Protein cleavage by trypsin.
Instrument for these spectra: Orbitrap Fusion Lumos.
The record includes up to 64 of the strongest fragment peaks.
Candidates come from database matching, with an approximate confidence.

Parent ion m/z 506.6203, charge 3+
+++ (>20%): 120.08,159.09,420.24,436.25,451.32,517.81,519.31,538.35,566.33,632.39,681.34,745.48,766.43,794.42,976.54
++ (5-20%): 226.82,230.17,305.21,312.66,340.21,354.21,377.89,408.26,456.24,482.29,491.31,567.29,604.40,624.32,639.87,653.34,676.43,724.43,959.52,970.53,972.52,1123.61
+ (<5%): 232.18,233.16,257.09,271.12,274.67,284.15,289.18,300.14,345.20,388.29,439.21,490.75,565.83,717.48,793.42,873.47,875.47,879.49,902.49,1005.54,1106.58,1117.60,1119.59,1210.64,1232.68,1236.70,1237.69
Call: [+304.2071]-MMGGLWSK[+304.2071], very strong, 99%
Modified residues: a TMTpro tag on the N-terminus and a TMTpro tag on K8 | Formula: C56[13C]14H114N12[15N]4O16S2 | Mass error: -0.0 ppm | Bond coverage: 7 of 7 | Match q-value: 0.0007 | Residues whose order the peaks leave open: none
Peak assignments: 159.09: W immonium, 305.21: tag ion, 354.21: y_3-NH3²⁺, 408.26: a_1, 436.25: b_1, 451.32: y_1, 538.35: y_2, 567.29: b_2, 624.32: b_3, 653.34: a_4, 681.34: b_4, 724.43: y_3, 766.43: a_5, 794.42: b_5